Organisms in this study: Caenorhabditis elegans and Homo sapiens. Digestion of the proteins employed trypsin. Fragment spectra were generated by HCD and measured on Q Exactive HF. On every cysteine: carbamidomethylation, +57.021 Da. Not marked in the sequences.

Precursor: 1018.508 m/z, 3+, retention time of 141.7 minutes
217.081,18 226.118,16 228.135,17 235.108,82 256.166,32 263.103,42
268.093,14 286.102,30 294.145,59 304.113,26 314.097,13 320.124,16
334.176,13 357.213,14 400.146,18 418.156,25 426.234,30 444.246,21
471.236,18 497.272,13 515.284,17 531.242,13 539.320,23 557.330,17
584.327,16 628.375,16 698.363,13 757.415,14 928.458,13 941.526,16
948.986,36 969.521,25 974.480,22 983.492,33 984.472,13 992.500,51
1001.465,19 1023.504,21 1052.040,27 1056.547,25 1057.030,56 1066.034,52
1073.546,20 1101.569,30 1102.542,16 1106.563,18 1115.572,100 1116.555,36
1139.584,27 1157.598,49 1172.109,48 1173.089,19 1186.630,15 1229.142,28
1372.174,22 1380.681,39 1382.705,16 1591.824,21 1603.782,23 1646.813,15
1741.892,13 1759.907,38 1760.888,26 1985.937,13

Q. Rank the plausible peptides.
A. LAATSLAFGHSTPQYTLHSFVINSTDFGA - 0.99

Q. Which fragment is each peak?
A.
217.081 → int. TD
226.118 → int. PQ
228.135 → int. IN
235.108 → int. SF
256.166 → b3
263.103 → int. DF
286.102 → int. STD-H2O
294.145 → y3
304.113 → int. STD
320.124 → int. DFG
334.176 → int. SFV
357.213 → b4
418.156 → int. NSTD
426.234 → b5-H2O
444.246 → b5
471.236 → int. HSFV
539.320 → b6-H2O
557.330 → b6
941.526 → a10
948.986 → b18(2+)
969.521 → b10
983.492 → b19-H2O(2+)
992.500 → b19(2+)
1056.547 → b11
1057.030 → b20-H2O(2+)
1066.034 → b20(2+)
1106.563 → b21-H2O(2+)
1115.572 → b21(2+)
1139.584 → b12-H2O
1157.598 → b12
1172.109 → b22(2+)
1229.142 → b23(2+)
1372.174 → b26-NH3(2+)
1380.681 → b26(2+)
1382.705 → b14
1646.813 → b16
1741.892 → b17-H2O
1759.907 → b17

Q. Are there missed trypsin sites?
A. No missed sites.

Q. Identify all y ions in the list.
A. y3.

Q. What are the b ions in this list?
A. b3, b4, b5, b6, b10, b11, b12, b14, b16, b17, b18, b19, b20, b21, b22, b23 and b26.